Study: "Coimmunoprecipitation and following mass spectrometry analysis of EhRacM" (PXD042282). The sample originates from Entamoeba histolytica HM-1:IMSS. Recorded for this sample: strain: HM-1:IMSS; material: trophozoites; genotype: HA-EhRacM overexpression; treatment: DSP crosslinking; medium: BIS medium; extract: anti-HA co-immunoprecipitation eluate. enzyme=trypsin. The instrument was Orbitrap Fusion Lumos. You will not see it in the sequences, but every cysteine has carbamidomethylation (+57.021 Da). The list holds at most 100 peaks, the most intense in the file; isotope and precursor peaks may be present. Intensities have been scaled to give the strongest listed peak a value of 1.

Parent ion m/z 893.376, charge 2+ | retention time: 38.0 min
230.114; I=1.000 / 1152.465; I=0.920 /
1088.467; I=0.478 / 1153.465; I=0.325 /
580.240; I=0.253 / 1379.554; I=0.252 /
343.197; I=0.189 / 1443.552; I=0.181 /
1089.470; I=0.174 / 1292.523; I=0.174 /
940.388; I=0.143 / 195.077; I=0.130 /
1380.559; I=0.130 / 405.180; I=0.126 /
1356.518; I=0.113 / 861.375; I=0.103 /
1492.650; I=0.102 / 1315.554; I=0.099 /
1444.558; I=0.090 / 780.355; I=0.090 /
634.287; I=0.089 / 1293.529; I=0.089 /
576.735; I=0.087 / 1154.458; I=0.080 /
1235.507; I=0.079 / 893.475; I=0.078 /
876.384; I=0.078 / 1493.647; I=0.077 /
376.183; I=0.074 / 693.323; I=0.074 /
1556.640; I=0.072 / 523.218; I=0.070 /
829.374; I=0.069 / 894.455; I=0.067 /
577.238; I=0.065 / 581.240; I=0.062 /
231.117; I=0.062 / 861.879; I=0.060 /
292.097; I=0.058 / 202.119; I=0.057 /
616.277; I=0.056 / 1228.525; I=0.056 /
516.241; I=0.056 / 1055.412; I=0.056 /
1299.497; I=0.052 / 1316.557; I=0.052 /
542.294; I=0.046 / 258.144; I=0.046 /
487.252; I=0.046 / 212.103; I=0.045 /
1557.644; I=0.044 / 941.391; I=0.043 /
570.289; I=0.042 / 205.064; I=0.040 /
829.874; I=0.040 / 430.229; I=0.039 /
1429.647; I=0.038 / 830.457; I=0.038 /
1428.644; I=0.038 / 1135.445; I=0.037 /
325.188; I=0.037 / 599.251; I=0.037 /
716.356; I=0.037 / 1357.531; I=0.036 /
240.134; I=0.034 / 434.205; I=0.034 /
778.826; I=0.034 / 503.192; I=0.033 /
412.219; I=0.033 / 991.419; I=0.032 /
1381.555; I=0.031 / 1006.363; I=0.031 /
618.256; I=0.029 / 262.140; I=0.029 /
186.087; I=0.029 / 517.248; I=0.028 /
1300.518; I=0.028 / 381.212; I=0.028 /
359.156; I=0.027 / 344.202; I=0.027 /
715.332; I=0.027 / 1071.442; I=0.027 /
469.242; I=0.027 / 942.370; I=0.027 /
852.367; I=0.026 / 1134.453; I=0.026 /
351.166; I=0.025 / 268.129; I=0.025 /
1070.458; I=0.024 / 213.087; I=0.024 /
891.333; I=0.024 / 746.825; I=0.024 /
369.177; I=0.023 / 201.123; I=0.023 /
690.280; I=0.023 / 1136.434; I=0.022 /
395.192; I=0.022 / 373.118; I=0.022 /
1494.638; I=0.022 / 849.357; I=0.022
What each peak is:
  201.123 internal LS
  202.119 a2
  205.064 internal GM(ox)
  212.103 b2-H2O
  213.087 b2-NH3
  230.114 b2
  231.117 b2 iso1
  240.134 internal LSG-H2O
  258.144 internal LSG
  262.140 y2
  292.097 internal SGM(ox)
  325.188 b3-H2O
  343.197 b3
  344.202 b3 iso1
  359.156 y3-NH3
  373.118 internal PDC
  376.183 y3
  405.180 internal LSGM(ox)
  412.219 b4-H2O
  430.229 b4
  469.242 b5-H2O
  487.252 b5
  516.241 y5-CH4SO
  517.248 y5-CH4SO iso1
  523.218 y4
  570.289 b6-CH4SO
  576.735 y10 2+
  577.238 y10 2+ iso1
  580.240 y5
  581.240 y5 iso1
  616.277 b6-H2O
  634.287 b6
  693.323 y6
  716.356 y7-CH4SO
  746.825 y14-CH4SO 2+
  778.826 y14 2+
  780.355 y7
  861.375 precursor-CH4SO 2+
  861.879 precursor-CH4SO 2+ iso1
  876.384 y8-CH4SO
  940.388 y8
  941.391 y8 iso1
  991.419 y9-CH4SO
  1055.412 y9
  1088.467 y10-CH4SO
  1089.470 y10-CH4SO iso1
  1134.453 y10-H2O
  1135.445 y10-NH3
  1152.465 y10
  1153.465 y10 iso1
  1235.507 y11-CH4SO
  1292.523 y12-CH4SO
  1293.529 y12-CH4SO iso1
  1299.497 y11
  1356.518 y12
  1357.531 y12 iso1
  1379.554 y13-CH4SO
  1380.559 y13-CH4SO iso1
  1381.555 y13-CH4SO iso2
  1443.552 y13
  1444.558 y13 iso1
  1492.650 y14-CH4SO
  1493.647 y14-CH4SO iso1
  1494.638 y14-CH4SO iso2
  1556.640 y14
  1557.644 y14 iso1
Proposed peptides:
- TQLSGM(ox)PDCSLGM(ox)NDK (prob. 0.99)
Modified residues: oxidation on M6 and oxidation on M13 | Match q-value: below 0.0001 | Precursor neutral mass: 1784.737 Da | Order taken from the database: T1-Q2, D15-K16